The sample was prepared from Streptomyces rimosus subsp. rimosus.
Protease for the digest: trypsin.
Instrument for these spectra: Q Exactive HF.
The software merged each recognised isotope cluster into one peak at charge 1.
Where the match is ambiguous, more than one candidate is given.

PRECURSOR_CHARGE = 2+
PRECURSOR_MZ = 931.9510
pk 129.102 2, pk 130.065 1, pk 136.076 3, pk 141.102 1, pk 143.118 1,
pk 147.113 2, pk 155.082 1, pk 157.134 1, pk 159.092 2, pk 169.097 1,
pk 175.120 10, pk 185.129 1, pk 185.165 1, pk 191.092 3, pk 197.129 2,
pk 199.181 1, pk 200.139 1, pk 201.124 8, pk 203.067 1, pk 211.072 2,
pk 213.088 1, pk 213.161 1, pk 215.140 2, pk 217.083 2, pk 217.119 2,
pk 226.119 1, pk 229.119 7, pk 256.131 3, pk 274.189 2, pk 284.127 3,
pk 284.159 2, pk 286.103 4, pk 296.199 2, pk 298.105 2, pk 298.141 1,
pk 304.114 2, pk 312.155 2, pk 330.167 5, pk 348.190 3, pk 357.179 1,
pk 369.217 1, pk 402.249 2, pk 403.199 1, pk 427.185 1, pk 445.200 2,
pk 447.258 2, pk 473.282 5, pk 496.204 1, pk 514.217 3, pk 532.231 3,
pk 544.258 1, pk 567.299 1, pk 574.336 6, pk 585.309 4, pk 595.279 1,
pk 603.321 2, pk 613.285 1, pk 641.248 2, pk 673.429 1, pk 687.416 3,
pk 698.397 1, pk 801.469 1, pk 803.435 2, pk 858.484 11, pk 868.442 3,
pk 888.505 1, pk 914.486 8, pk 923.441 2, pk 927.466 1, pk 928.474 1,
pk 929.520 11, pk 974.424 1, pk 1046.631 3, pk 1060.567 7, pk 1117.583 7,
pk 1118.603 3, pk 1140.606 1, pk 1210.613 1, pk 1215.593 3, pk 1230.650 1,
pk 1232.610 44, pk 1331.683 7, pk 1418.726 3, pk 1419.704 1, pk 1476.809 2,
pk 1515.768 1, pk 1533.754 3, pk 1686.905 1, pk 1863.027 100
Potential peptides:
1. DLTDSVN[Deamidated]GMAGNLTAQVR	99%
PTMs: deamidation on N7
Calculated monoisotopic mass: 1861.8840 Da
Error: +1.9 ppm
Share of listed intensity explained: 46%
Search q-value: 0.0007
Precursor neutral mass: 1861.887 Da
Residues whose order the peaks leave open: D1-L2
Matched peaks:
y12+: 1232.610
y9+: 929.520
y8+: 858.484
y1+: 175.120
a2+: 201.124
b2+: 229.119
y13+: 1331.683
y11+: 1117.583
y10+: 1060.567
y5+: 574.336
y4+: 473.282
b3+: 330.167
internal TDS-H2O: 286.103
b5-H2O+: 514.217
y15+: 1533.754
b5+: 532.231
y12-NH3+: 1215.593
y14+: 1418.726
y6+: 687.416
internal TD: 217.083
y3+: 402.249
internal LT: 215.140
internal TDS: 304.114
b3-H2O+: 312.155
y2+: 274.189
p-NH3++: 923.441
internal LT-H2O: 197.129
b4+: 445.200
y7+: 801.469
b4-H2O+: 427.185
b6-H2O+: 613.285
internal DS: 203.067